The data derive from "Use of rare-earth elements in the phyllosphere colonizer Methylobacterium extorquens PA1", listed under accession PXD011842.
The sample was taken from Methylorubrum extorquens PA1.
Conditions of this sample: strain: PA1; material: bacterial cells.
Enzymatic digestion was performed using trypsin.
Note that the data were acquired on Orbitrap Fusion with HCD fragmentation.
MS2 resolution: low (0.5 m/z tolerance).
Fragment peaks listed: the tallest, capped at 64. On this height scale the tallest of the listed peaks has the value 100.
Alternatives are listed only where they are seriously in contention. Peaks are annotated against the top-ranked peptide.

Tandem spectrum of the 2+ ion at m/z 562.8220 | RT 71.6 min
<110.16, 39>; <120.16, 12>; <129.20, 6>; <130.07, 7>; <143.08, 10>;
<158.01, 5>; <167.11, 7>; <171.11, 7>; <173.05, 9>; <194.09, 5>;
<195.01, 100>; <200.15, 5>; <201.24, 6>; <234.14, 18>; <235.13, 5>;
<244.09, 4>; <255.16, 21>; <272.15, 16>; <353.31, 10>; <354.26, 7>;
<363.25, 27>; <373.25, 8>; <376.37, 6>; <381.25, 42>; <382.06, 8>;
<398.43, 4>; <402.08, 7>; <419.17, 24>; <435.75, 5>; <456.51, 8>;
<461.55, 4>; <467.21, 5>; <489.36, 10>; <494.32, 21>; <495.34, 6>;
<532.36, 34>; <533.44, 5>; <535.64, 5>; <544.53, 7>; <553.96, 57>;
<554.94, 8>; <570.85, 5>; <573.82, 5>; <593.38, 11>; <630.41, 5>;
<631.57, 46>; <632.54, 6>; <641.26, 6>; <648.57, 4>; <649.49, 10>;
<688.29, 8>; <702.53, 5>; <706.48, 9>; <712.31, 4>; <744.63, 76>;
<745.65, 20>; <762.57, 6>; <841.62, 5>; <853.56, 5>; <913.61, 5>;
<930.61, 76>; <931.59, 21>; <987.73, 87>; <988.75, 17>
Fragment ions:
- y(2), 272.15
- y(3), 419.17
- y(4), 532.36
- y(5), 631.57
- y(6), 744.63
- y(7), 930.61
- y(8), 987.73
- b(2), 195.01
- b(3), 381.25
- b(4), 494.32
- b(5), 593.38
- b(6), 706.48
- b(7), 853.56
- y(2)-17, 255.16
- y(7)-17, 913.61
- b(3)-18, 363.25
- a(2), 167.11
- a(3), 353.31
- precursor-18^2+, 553.96
- immonium F, 120.16
- b(3) isotope, 382.06
- b(4) isotope, 495.34
- y(4) isotope, 533.44
- y(5) isotope, 632.54
- y(6) isotope, 745.65
- y(7) isotope, 931.59
- y(8) isotope, 988.75
Assignment: HGWLVLFPR
Certainty: secure
Mods: none; Formula: C56H81N15O10; Mass error: +0.3 ppm; Intensity explained: 74%; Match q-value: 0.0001